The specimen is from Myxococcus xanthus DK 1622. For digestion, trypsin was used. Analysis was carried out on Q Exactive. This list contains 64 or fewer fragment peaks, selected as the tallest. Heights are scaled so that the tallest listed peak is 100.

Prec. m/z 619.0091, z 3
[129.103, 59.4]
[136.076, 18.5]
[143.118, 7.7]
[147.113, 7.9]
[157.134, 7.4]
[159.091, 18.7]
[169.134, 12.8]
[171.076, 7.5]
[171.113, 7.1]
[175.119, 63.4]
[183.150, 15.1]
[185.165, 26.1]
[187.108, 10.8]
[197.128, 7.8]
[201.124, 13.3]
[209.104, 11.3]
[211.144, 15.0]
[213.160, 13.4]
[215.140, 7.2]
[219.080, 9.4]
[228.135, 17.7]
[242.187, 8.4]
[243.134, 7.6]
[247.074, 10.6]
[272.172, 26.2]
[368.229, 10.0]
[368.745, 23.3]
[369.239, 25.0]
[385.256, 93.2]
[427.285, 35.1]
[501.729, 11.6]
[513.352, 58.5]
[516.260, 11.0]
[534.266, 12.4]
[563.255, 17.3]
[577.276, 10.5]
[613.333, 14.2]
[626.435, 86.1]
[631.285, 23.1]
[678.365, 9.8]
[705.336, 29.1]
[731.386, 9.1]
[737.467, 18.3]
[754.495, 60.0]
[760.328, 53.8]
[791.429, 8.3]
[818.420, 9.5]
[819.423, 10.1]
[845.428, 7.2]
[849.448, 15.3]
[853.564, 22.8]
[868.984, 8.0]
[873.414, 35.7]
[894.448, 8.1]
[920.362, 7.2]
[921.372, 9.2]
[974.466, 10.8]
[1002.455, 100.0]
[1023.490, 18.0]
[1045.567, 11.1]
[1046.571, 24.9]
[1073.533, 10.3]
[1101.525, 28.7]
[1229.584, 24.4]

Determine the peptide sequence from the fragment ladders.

From precursor m/z 619.0091 and charge 3+, the neutral mass comes to 1854.005 Da.

Reading from the C-terminal end, the y series starts at water plus a proton (19.018):
y1 175.119: +156.101 = R
y3 385.256: +210.137 = a mass that would fit L/I + P
y4 513.352: +128.096 = K
y5 626.435: +113.083 = L/I
y6 754.495: +128.060 = Q
y7 853.564: +99.069 = V
The whole peptide (MH+) lies 1001.45 above the last y ion, matching an unread stretch

b ladder (N-terminus first), start = proton (1.007):
b2 247.074: +246.067 = a mass that would fit D + M
b4 516.260: +269.186 = a mass that would fit L/I + R
b5 631.285: +115.025 = maybe D
b6 760.328: +129.043 = E
b7 873.414: +113.086 = L/I
b8 1002.455: +129.041 = E
b9 1101.525: +99.070 = V
b10 1229.584: +128.059 = Q

The steps fix <246.067><269.186><115.025>ELEVQLK<210.137>R, where a mass stands for residues that they leave open. Each L may be isoleucine.

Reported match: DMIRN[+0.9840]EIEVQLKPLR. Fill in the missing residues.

246.067 = DM (calculated 246.067)
269.186 = IR (calculated 269.185)
115.025 = N[+0.9840] (calculated 115.027)
210.137 = PL (calculated 210.137)
Peptide mass: 1854.003 Da (calculated).

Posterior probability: 99%
Ions assigned:
| m/z | ion |
|---|---|
| 175.119 | y1 |
| 183.150 | int(PL-CO) |
| 211.144 | int(PL) |
| 215.140 | int(EI-CO) |
| 219.080 | a2 |
| 228.135 | int(VQ) |
| 242.187 | int(LK) |
| 243.134 | int(EI) |
| 247.074 | b2 |
| 368.229 | y3-NH3 |
| 369.239 | y6-NH3++ |
| 385.256 | y3 |
| 427.285 | y7++ |
| 501.729 | b8++ |
| 513.352 | y4 |
| 516.260 | b4 |
| 613.333 | parent-NH3+++ |
| 626.435 | y5 |
| 631.285 | b5 |
| 737.467 | y6-NH3 |
| 754.495 | y6 |
| 760.328 | b6 |
| 853.564 | y7 |
| 873.414 | b7 |
| 974.466 | a8 |
| 1002.455 | b8 |
| 1073.533 | a9 |
| 1101.525 | b9 |
| 1229.584 | b10 |